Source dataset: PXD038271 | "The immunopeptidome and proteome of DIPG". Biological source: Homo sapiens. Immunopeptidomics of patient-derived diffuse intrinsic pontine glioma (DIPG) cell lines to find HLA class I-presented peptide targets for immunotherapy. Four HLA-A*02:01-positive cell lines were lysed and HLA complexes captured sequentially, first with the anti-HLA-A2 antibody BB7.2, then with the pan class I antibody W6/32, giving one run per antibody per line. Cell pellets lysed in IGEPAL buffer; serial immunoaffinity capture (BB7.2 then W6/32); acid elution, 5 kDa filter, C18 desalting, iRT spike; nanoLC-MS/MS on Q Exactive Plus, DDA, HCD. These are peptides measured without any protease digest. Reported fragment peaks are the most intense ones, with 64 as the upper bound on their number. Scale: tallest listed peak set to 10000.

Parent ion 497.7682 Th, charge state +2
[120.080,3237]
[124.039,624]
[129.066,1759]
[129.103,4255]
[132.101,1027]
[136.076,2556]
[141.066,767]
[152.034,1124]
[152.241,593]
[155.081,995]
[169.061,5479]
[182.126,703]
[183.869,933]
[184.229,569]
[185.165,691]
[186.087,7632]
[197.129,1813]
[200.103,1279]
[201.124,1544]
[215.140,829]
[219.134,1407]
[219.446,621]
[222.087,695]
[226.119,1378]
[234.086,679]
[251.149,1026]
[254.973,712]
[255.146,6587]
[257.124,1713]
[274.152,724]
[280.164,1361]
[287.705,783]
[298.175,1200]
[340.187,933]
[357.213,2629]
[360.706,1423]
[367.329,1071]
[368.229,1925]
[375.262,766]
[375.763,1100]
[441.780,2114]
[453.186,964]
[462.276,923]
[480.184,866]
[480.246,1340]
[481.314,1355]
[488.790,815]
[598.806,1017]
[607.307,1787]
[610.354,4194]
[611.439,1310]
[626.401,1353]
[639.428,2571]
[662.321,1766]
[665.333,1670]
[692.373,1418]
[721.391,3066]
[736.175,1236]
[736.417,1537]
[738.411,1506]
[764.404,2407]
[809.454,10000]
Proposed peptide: GQAQEILHV
Confidence in the match: 0.99
Close rivals: nothing close
Chemical formula: C43H71N13O14; Theoretical neutral mass: 993.5243 Da; Mass error: -2.5 ppm; Backbone bonds with an ion: 6 of 8; Taxon: Homo sapiens; Observed mass: 993.522 Da; Order not fixed by the main ion series: G1-Q2, H8-V9
Peaks accounted for: b2-NH3+ 169.061; b2+ 186.087; y2+ 255.146; b3+ 257.124; y6-H2O++ 360.706; y3+ 368.229; y4+ 481.314; y5+ 610.354; y6-NH3+ 721.391; y6+ 738.411; y7+ 809.454